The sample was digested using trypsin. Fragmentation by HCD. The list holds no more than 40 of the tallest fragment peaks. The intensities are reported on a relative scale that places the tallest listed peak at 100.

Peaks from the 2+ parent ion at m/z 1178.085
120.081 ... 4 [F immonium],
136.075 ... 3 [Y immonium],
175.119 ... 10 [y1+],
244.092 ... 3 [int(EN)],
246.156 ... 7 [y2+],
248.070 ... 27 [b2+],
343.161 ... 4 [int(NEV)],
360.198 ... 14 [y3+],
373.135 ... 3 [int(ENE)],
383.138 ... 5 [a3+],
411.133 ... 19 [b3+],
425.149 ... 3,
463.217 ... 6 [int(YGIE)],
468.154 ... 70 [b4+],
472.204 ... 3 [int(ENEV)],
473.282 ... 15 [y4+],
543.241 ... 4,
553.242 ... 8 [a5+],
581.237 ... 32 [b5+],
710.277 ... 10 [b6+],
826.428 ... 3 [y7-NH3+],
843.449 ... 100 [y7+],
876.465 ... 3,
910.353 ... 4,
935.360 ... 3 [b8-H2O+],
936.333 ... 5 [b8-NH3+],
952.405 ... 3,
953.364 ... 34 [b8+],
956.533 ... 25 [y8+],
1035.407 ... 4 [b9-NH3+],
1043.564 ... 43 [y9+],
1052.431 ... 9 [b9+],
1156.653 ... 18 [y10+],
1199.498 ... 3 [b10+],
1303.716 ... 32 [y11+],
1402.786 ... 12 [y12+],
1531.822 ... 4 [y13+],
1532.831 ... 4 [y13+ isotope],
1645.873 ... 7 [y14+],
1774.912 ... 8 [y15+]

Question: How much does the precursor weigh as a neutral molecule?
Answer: From (m/z − 1.00728) × 2 we get 2354.155 Da.

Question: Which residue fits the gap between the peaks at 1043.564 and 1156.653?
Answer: With a residue mass of 113.084, leucine or isoleucine (L/I) matches the gap of 113.089.

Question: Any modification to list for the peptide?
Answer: Yes. On the peptide: carbamylation on the N-terminus, oxidation on M2 and carbamidomethylation on C15.

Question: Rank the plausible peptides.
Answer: [+43.0058]-GM[+15.9949]YGIENEVFLSLPC[+57.0215]ILNAR - 90%

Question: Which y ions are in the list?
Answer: y1, y2, y3, y4, y7, y8, y9, y10, y11, y12, y13, y14 and y15.